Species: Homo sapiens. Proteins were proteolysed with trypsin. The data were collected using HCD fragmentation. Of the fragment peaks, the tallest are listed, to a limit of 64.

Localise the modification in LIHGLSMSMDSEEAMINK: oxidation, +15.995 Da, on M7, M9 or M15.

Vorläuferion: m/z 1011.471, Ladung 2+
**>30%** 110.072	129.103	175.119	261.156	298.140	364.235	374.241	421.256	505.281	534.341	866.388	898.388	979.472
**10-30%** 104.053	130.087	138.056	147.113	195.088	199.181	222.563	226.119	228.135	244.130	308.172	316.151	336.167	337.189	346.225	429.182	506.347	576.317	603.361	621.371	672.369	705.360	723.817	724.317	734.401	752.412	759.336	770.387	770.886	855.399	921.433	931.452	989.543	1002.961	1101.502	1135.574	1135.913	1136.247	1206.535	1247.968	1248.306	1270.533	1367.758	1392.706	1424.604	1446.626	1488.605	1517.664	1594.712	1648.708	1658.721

Fits M9, not M7: b7 at 752.412 and y11 at 1270.533. ion(s): y4 at 505.281, y5 at 576.317 and b14 at 1517.664 | fits: M9 | does not fit: M15. M9 is the site: LIHGLSMSM[Oxidation]DSEEAMINK.

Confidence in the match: 99%
Fragment assignments: 104.05 is immonium M, 110.07 is immonium H, 129.10 is y1-H2O, 130.09 is y1-NH3, 147.11 is y1, 195.09 is HG internal, 199.18 is a2, 228.14 is IN internal, 244.13 is y2-NH3, 261.16 is y2, 308.17 is IHG internal, 346.23 is b3-H2O, 364.24 is b3, 374.24 is y3, 421.26 is b4, 505.28 is y4, 506.35 is a5, 534.34 is b5, 576.32 is y5, 603.36 is b6-H2O, 621.37 is b6, 705.36 is y6, 723.82 is b13^2+, 724.32 is b13^2+ isotope, 734.40 is b7-H2O, 752.41 is b7, 759.34 is b14^2+, 866.39 is y16-CH4SO^2+, 898.39 is y16^2+, 921.43 is y8, 979.47 is precursor-CH4SO^2+, 1002.96 is precursor-NH3^2+, 1101.50 is b10, 1206.54 is y11-CH4SO, 1270.53 is y11, 1424.60 is y13-CH4SO, 1446.63 is b13, 1488.61 is y13, 1517.66 is b14, 1594.71 is y15-CH4SO, 1648.71 is b15, 1658.72 is y15